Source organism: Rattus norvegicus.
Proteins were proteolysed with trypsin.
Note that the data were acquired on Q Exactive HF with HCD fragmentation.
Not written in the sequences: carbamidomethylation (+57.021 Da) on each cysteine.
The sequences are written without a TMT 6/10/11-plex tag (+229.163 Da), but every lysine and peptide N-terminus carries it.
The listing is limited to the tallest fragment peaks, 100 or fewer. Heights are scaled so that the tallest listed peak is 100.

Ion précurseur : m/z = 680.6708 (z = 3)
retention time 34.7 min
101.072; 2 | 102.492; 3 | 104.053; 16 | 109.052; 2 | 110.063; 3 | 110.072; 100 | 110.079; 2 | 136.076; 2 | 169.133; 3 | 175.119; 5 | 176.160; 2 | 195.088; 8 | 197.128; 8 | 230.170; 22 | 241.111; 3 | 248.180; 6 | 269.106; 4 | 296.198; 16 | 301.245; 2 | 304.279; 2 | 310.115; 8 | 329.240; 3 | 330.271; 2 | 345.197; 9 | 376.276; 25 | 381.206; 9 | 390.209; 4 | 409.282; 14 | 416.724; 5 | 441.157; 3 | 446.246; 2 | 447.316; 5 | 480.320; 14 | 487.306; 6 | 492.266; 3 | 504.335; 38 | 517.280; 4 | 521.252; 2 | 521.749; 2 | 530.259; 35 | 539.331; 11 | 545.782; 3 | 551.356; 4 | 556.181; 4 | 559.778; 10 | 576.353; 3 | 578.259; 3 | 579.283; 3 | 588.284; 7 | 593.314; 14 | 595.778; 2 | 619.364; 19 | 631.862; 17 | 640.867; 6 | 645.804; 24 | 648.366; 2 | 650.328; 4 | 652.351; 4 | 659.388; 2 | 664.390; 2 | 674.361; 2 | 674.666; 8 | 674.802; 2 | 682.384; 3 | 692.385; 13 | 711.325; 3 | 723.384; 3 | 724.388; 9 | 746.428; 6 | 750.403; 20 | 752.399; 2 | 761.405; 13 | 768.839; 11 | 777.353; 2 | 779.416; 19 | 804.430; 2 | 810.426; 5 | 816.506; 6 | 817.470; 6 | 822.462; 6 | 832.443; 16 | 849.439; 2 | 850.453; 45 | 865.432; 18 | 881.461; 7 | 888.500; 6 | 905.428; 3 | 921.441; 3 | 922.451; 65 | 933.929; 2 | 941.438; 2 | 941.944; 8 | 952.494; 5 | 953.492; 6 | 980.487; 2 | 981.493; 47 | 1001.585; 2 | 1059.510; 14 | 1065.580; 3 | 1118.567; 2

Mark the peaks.
376.276 y1, 504.335 y2, 619.364 y3, 750.403 y4, 865.432 y5, 922.451 y6, 1059.510 y7, 530.259 y7++, 595.778 y8++, 345.197 b1, 492.266 b2, 593.314 b3, 692.385 b4, 779.416 b5, 850.453 b6, 981.493 b7, 559.778 b8++, 588.284 b9++, 645.804 b10++, 711.325 b11++, 768.839 b12++, 487.306 y2-NH3, 905.428 y6-NH3, 521.252 y7-H2O++, 521.749 y7-NH3++, 761.405 b5-H2O, 832.443 b6-H2O, 579.283 b9-H2O++, 664.390 a4, 822.462 a6, 953.492 a7, 674.666 prec-H2O+++, 195.088 HG internal, 241.111 MH-CO internal, 269.106 MH internal, 310.115 HGD internal, 441.157 MHGD internal, 101.072 imm(Q), 104.053 imm(M), 110.072 imm(H), 230.170 cleaved tag

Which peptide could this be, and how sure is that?
DFTVSAMHGDMDQK (99%)

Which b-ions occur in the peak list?
b1, b2, b3, b4, b5, b6, b7, b8, b9, b10, b11 and b12.

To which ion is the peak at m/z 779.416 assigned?
m/z 779.416 is due to b5, that is, the first 5 residues (DFTVS), charge 1+.

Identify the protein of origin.
RNA helicase (Eif4a1, F7F7A6), residues 301 to 314.

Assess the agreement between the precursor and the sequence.
We calculate m/z 680.6692, so the error is +2.3 ppm.